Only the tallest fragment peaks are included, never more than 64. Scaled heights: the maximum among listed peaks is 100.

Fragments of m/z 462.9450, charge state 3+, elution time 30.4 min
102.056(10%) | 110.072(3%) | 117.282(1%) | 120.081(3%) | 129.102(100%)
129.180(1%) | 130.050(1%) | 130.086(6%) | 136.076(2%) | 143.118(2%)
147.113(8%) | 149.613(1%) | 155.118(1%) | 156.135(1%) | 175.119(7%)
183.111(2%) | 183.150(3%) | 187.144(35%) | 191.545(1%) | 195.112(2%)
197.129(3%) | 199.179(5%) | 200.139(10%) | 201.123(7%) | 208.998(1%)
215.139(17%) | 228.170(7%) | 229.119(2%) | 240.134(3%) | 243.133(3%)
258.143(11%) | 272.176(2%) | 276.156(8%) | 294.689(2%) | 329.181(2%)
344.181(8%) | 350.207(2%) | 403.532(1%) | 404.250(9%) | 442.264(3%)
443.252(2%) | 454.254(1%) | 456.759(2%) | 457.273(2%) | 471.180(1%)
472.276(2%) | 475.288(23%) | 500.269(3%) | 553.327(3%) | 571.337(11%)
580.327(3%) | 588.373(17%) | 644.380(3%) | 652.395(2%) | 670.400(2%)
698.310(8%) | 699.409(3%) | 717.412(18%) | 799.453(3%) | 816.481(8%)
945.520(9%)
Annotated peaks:
147.113 y1 +K
276.156 y2 +E
404.250 y3 +K
475.288 y4 +A
588.373 y5 +I
294.689 y5^2+
717.412 y6 +E
816.481 y7 +V
945.520 y8 +E
580.327 y10^2+ +TL
644.380 y11^2+ +K
228.170 b2 +VK
571.337 b5 +TLE
799.453 b7 +VE
129.102 y1-18
130.086 y1-17
258.143 y2-18
699.409 y6-18
350.207 y6-18^2+
553.327 b5-18
652.395 b6-18
457.273 precursor-17^3+
329.181 internal-AKE
344.181 internal-TLE
442.264 internal-EIAK
443.252 internal-TLEV
472.276 internal-KTLE
102.056 imm E
Interpretation: VKTLEVEIAKEK
Est. probability: 0.99
Mods: none
Formula: C62H111N15O20
Error: +0.1 ppm
Share of listed intensity explained: 67%
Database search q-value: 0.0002
Protein match: Plasmalemma vesicle-associated protein (PLVAP, Q9BX97)
Protein positions: 165-176
Organism: Homo sapiens
Measured neutral mass: 1385.813 Da
Order not fixed by the main ion series: T3-L4

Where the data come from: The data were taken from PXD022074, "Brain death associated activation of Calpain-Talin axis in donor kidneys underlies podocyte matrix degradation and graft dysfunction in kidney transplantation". Material from Homo sapiens was analysed. Conditions of this sample: run type: fraction series; material: kidney cortex biopsy, pooled; fraction: gel slice 12. The peptides come from proteins digested with trypsin. Recorded on Q Exactive HF.